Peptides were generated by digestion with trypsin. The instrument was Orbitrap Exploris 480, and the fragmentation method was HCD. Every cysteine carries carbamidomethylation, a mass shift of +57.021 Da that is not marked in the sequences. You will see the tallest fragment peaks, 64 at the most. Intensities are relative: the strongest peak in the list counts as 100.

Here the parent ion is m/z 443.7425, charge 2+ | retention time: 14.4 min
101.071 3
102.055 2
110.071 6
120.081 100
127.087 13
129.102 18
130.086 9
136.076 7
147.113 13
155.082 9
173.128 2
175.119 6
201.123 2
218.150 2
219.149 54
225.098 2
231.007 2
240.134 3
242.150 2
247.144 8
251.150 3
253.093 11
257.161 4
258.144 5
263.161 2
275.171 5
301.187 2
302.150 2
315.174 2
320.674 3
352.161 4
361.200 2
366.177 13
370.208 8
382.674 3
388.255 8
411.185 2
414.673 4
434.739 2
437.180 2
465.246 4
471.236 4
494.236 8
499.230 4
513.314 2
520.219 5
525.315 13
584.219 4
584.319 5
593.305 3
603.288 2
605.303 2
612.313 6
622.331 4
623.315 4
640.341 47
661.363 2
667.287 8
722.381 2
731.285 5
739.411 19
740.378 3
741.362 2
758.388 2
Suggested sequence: FVDHLQK
ID confidence: 99%
Modifications: none | Molecular formula: C41H63N11O11 | Precursor mass error: -0.5 ppm | Intensity explained: 80% | Backbone bonds with an ion: 6 of 6 | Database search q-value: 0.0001 | Order not shown by the fragments: none
Interpreted peaks:
101.071 3 imm. Q
102.055 2 unassigned
110.071 6 imm. H
120.081 100 imm. F
127.087 13 unassigned
129.102 18 y1-18
130.086 9 y1-17
136.076 7 unassigned
147.113 13 y1
155.082 9 unassigned
173.128 2 unassigned
175.119 6 unassigned
201.123 2 unassigned
218.150 2 unassigned
219.149 54 a2
225.098 2 internal DH-28
231.007 2 unassigned
240.134 3 unassigned
242.150 2 internal LQ
247.144 8 b2
251.150 3 internal HL
253.093 11 internal DH
257.161 4 y2-18
258.144 5 y2-17
263.161 2 y4^2+
275.171 5 y2
301.187 2 unassigned
302.150 2 unassigned
315.174 2 unassigned
320.674 3 y5^2+
352.161 4 internal VDH
361.200 2 y6-18^2+
366.177 13 internal DHL
370.208 8 y6^2+
382.674 3 unassigned
388.255 8 y3
411.185 2 unassigned
414.673 4 unassigned
434.739 2 precursor-18^2+
437.180 2 unassigned
465.246 4 internal VDHL
471.236 4 a4
494.236 8 internal DHLQ
499.230 4 b4
513.314 2 unassigned
520.219 5 unassigned
525.315 13 y4
584.219 4 unassigned
584.319 5 a5
593.305 3 unassigned
603.288 2 unassigned
605.303 2 unassigned
612.313 6 b5
622.331 4 y5-18
623.315 4 y5-17
640.341 47 y5
661.363 2 unassigned
667.287 8 unassigned
722.381 2 y6-17
731.285 5 unassigned
739.411 19 y6
740.378 3 b6
741.362 2 unassigned
758.388 2 unassigned
Probable co-eluting peptide: GPFM[Oxidation]M[Oxidation]DR, charge 2, m/z 443.18; its peaks: b2 155.082, y1 175.119, b3 302.150, y3 437.180, y4 584.219, y5 731.285